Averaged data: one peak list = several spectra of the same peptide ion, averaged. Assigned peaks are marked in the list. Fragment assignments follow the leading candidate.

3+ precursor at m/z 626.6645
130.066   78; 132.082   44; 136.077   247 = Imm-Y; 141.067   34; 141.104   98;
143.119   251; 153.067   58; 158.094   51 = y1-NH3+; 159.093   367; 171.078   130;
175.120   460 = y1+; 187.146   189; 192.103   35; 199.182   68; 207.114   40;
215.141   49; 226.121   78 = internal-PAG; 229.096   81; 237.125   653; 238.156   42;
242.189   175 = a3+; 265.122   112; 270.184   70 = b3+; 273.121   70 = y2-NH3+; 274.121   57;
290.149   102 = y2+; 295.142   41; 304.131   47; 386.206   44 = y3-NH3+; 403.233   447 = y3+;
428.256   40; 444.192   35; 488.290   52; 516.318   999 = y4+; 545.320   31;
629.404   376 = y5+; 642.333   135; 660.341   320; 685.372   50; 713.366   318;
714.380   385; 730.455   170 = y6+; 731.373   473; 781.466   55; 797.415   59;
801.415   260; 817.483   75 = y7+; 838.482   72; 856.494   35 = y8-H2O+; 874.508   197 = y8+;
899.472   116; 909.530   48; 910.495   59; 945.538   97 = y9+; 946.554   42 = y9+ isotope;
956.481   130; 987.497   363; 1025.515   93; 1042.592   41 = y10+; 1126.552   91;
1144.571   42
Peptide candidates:
  IVGMYS[GG]APAGSTILIDR: near certain, 99%
Modifications: a diglycine remnant of ubiquitin on S6
Elemental formula: C82H136N22O26S
Share of listed intensity explained: 40%
Bonds covered: 11 of 16
Protein match: Inducible lysine decarboxylase (cadA, P0A9H3)
Location: 226-242
Taxon: Escherichia coli

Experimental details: Taxonomy: Escherichia coli. The experiment used HCD for fragmentation.